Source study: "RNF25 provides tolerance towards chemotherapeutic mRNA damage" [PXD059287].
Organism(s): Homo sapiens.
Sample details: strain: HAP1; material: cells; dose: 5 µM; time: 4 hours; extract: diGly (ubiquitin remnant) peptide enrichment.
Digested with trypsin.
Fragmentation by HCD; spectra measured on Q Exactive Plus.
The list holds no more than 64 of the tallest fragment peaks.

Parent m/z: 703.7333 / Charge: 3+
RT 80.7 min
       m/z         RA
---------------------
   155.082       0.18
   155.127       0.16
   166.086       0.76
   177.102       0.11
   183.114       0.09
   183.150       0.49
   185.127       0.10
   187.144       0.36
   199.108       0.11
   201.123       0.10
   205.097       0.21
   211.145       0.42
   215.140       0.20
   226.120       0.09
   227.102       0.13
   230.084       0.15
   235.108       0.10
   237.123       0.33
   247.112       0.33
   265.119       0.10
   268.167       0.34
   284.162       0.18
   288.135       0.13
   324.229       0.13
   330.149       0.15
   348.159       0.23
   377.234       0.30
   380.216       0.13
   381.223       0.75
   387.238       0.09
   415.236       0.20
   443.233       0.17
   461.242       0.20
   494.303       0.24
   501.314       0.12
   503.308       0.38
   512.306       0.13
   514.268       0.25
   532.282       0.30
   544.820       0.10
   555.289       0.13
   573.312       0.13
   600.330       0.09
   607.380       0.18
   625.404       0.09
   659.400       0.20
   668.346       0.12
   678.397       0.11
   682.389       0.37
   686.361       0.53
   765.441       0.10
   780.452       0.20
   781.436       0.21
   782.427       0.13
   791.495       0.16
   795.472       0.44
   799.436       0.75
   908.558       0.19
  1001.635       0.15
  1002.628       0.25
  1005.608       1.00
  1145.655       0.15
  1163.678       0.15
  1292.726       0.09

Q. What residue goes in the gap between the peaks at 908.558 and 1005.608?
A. Subtraction gives 97.050, which matches the residue mass of proline (P) (97.053).

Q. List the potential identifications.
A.
  VM[Oxidation]TIAPGLFGTPLLTSLPEK[Label:13C(6)15N(2)]: high

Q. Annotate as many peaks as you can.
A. 155.082 -> PG internal; 155.127 -> y1; 177.102 -> FG-CO internal; 183.114 -> b2-CH4SO; 183.150 -> PL-CO internal; 185.127 -> IA internal; 187.144 -> TI-CO internal; 199.108 -> TP internal; 201.123 -> SL internal; 205.097 -> FG internal; 211.145 -> PL internal; 215.140 -> TI internal; 226.120 -> APG internal; 227.102 -> PE internal; 247.112 -> b2; 268.167 -> PGL internal; 284.162 -> b3-CH4SO; 324.229 -> PLL internal; 330.149 -> b3-H2O; 348.159 -> b3; 381.223 -> y3; 415.236 -> PGLF internal; 443.233 -> b4-H2O; 461.242 -> b4; 494.303 -> y4; 503.308 -> y9++; 512.306 -> PLLTS internal; 514.268 -> b5-H2O; 532.282 -> b5; 544.820 -> y10-H2O++; 668.346 -> b7-H2O; 682.389 -> y6; 686.361 -> b7; 780.452 -> y15-H2O++; 781.436 -> b8-H2O; 795.472 -> y7; 799.436 -> b8; 908.558 -> y8; 1005.608 -> y9; 1145.655 -> y11-H2O; 1163.678 -> y11; 1292.726 -> y12-H2O

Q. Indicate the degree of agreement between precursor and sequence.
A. Computed m/z 703.7300, giving +4.6 ppm error.

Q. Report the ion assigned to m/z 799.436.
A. The identity of the m/z 799.436 peak is b8: the first 8 residues (VMTIAPGL), charge 1+.